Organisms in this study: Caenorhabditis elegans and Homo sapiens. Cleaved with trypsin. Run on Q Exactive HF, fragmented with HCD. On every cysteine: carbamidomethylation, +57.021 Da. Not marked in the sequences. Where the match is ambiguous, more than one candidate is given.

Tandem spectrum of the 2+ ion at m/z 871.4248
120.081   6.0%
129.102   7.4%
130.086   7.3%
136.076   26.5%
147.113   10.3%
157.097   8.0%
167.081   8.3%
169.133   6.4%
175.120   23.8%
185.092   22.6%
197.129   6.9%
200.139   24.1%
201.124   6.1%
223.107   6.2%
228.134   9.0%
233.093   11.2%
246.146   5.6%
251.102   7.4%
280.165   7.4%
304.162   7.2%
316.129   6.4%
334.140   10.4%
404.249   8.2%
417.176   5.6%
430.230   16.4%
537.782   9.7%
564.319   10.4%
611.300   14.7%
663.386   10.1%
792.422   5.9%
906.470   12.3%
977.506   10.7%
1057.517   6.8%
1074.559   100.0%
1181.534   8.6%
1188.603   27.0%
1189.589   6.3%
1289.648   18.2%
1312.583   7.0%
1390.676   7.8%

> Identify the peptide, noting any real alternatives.
YSTTTNPANEVFIER
Estimated confidence: very high

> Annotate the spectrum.
y9 1074.559; y10 1188.603; imm. Y 136.076; y1 175.120; y11 1289.648; y7 906.470; b2-H2O 233.093; y8 977.506; b3-H2O 334.140; y4 564.319; y5 663.386; y9++ 537.782; b2 251.102; y2 304.162; a2 223.107; imm. F 120.081; y6 792.422